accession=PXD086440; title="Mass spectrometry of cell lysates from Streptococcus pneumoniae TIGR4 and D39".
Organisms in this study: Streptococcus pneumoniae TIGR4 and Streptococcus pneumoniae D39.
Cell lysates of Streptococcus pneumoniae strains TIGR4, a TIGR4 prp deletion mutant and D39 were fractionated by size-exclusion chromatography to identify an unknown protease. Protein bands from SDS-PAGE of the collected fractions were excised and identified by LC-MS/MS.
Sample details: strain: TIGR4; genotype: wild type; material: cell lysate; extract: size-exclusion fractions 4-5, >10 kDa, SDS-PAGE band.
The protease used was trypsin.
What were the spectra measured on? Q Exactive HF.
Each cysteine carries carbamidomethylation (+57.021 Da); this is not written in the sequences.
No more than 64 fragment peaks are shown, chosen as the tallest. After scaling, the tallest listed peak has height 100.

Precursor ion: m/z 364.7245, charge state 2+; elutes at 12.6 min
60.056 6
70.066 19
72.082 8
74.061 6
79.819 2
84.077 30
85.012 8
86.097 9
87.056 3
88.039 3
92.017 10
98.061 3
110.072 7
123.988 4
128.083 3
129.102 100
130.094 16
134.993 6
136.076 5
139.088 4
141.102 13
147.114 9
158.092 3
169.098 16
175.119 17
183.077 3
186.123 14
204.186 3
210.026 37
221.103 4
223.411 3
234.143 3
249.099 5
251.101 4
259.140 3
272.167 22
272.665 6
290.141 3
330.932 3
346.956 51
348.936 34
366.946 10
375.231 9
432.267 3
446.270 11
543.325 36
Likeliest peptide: GKPAVTR
Match probability: 98%
Modified residues: none; Molecular formula: C31H57N11O9; Calculated mass: 727.4341 Da; Explained intensity: 29%; Bonds covered: 4 of 6; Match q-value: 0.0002; From protein: Pseudouridine synthase (rluD, A0A0H2ZLJ4); Position in protein: 199-205; Protein's organism: Streptococcus pneumoniae
Explained peaks: 175.119 (y1); 375.231 (y3); 446.270 (y4); 543.325 (y5); 272.167 (y5 2+); 186.123 (b2); 158.092 (y1-NH3); 259.140 (y2-NH3); 169.098 (b2-NH3); 70.066 (imm. P); 72.082 (imm. V); 74.061 (imm. T)